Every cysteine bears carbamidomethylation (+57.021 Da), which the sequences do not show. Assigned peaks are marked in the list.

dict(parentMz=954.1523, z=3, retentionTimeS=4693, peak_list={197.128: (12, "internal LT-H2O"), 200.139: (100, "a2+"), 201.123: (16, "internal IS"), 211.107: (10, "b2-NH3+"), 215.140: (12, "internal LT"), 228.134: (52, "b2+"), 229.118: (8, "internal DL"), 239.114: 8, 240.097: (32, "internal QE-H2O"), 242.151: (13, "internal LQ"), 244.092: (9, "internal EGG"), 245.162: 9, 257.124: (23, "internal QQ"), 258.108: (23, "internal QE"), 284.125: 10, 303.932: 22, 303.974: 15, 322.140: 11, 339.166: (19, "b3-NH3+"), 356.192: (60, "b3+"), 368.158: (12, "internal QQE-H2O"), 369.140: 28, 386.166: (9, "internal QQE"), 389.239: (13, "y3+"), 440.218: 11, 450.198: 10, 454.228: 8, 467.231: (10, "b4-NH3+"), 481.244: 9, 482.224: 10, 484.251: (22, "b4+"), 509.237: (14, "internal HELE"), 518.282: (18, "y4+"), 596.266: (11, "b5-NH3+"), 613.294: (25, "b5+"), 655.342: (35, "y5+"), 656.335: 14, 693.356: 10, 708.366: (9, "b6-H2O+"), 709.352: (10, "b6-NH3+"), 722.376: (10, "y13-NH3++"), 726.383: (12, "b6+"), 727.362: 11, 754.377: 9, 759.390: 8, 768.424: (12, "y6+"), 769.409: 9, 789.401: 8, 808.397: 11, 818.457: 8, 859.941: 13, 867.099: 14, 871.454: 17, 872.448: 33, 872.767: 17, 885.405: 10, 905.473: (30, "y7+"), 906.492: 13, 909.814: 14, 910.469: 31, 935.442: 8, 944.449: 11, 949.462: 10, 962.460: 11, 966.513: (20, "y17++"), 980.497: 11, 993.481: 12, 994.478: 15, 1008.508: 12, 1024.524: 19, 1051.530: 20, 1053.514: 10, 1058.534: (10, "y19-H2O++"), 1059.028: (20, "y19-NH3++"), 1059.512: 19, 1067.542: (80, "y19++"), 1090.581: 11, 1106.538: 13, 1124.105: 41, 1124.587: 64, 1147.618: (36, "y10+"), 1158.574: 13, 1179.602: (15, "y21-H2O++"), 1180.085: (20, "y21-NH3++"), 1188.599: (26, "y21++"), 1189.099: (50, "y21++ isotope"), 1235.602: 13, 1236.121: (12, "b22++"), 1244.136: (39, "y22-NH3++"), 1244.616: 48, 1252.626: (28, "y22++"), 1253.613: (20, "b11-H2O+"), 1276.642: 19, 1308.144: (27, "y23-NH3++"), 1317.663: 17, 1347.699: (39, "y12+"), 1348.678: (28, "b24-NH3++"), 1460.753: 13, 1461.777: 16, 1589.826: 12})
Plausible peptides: {"NLQQEISDLTEQIAEGGKHIHELEK at M+1": "50%", "NLQQEISDLTEQ(deam)IAEGGKHIHELEK": "35%", "other": "15%"}
Observed mass: 2859.435 Da (M+1 peak)

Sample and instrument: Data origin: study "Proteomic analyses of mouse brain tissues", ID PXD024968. Taxon: Mus musculus. Proteins were digested with trypsin. Fragmentation: HCD; instrument: Q Exactive HF.